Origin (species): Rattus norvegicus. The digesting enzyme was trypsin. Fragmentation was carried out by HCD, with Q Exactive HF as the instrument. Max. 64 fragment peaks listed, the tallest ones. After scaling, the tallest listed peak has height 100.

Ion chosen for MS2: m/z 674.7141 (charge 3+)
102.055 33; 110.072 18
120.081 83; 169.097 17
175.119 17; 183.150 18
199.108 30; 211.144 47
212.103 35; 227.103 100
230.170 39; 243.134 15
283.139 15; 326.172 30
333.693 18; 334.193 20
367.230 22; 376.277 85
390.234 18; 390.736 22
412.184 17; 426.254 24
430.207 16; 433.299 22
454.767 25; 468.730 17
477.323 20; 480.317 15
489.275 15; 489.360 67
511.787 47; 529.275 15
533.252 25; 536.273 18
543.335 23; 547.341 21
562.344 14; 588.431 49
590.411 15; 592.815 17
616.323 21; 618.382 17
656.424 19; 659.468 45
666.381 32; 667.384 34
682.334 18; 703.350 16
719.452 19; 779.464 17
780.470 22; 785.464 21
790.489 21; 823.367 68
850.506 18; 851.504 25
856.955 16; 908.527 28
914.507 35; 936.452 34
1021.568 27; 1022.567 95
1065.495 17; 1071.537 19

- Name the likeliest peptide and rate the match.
  1. (+229.16)-EN(+0.98)AYDLEANLAVLK(+229.16) (prob. 95%)

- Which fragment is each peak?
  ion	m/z
imm(E)	102.055
whole tag	230.170
y1	376.277
y2	489.360
y3	588.431
y4	659.468
b5	823.367
b6	936.452
b7	1065.495